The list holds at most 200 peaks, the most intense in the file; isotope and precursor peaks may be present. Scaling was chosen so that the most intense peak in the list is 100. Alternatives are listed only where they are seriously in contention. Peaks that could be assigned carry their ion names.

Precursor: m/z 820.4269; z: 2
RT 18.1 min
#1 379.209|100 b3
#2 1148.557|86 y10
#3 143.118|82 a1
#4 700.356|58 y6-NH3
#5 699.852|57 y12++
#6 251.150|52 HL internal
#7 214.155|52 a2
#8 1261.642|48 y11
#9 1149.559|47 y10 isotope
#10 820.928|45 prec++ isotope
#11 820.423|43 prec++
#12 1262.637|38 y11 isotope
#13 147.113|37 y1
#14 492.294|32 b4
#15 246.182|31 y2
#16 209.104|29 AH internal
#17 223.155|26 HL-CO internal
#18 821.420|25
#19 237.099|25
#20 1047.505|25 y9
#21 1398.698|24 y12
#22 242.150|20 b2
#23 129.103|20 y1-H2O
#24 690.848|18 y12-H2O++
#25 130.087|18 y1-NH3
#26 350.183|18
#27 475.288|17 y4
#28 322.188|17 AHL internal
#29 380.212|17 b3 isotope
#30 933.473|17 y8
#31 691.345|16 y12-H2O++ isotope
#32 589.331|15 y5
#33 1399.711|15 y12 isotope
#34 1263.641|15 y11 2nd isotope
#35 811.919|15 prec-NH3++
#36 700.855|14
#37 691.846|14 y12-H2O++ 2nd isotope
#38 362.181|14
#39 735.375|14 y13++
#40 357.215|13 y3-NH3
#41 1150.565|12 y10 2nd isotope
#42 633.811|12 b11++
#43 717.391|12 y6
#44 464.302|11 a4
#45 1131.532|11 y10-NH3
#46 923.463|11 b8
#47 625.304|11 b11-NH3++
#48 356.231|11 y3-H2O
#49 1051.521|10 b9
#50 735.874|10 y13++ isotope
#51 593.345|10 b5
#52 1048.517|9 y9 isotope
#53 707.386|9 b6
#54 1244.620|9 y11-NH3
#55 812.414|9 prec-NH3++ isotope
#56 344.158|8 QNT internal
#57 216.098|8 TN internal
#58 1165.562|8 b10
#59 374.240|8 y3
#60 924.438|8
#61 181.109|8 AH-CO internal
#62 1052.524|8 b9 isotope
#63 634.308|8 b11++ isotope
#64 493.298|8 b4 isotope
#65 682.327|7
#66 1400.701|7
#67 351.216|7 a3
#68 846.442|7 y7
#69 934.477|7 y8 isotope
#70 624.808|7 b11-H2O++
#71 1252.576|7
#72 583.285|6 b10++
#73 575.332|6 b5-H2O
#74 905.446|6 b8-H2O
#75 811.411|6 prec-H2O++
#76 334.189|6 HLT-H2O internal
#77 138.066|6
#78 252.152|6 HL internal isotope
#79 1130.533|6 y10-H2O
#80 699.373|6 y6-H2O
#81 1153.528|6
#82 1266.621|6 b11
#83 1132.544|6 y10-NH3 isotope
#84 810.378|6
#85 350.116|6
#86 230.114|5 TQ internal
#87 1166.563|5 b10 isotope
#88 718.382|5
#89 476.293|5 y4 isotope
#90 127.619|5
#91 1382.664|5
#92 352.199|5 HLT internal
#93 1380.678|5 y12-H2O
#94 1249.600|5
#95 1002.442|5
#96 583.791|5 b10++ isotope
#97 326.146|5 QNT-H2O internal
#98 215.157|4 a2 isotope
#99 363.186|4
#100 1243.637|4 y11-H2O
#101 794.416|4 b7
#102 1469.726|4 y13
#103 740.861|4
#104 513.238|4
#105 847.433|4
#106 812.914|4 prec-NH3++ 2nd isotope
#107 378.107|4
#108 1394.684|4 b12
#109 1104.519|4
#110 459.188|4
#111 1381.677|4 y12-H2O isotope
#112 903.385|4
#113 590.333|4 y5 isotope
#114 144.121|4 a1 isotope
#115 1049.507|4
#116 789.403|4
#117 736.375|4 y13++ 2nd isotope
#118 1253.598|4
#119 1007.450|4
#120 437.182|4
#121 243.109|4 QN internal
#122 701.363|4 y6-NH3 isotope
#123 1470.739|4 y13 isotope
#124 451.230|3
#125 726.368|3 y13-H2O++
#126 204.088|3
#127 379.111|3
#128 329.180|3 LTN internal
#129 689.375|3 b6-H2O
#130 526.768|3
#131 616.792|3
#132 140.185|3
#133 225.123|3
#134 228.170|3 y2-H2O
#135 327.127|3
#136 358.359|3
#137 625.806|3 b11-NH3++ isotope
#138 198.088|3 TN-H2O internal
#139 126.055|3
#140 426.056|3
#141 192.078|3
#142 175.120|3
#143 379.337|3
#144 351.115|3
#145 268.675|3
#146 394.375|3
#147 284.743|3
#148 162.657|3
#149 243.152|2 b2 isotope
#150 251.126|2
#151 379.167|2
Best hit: [+57.0215]-LAHLTNSEQNTQVK
Estimated probability: 85%
Modifications: carbamidomethylation on the N-terminus
Monoisotopic mass: 1638.8325 Da
Error: +4.1 ppm
Matched intensity: 85%
Neutral mass: 1638.839 Da

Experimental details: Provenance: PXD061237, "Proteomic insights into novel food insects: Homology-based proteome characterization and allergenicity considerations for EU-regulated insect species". Experimental condition: material: dried whole insect powder. Digestion enzyme: trypsin. The experiment used Q Exactive HF as its mass spectrometer.